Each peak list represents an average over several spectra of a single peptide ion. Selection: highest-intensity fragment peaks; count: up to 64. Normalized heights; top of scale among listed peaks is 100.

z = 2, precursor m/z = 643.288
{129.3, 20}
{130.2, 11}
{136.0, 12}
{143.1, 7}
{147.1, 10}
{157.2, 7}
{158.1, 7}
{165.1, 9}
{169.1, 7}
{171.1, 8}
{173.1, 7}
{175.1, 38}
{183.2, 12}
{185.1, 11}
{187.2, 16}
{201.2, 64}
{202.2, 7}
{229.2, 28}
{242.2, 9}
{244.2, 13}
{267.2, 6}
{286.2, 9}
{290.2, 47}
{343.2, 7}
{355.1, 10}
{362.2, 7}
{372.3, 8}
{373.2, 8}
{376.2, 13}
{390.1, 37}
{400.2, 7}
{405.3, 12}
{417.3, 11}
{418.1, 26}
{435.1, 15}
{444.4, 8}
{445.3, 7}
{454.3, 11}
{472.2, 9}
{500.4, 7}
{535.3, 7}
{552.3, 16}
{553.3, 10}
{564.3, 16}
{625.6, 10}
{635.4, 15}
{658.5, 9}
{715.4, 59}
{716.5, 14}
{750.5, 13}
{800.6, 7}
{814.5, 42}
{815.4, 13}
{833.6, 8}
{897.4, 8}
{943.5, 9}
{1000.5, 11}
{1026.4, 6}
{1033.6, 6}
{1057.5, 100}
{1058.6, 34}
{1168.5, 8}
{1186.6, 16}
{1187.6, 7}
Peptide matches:
1. VEGGEVYFDDR (prob. 0.99)
PTMs: none | Elemental formula: C56H80N14O21 | Explained intensity: 57% | Bond coverage: 10 of 10 | Order not shown by the fragments: none
Peak identities:
136.0: Imm-Y
157.2: y_1-H2O
175.1: y_1
201.2: a_2
229.2: b_2
286.2: b_3
290.2: y_2
343.2: b_4
405.3: y_3
444.4: a_5
454.3: b_5-H2O
472.2: b_5
535.3: y_4-NH3
552.3: y_4
715.4: y_5
814.5: y_6
815.4: y_6 M+1
943.5: y_7
1000.5: y_8
1057.5: y_9
1058.6: y_9 M+1
1168.5: y_10-H2O
1186.6: y_10
1187.6: y_10 M+1

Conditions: This sample is of Zea mays origin. The method of fragmentation was HCD. Fragments were measured at unit resolution, so match them within 0.5 m/z.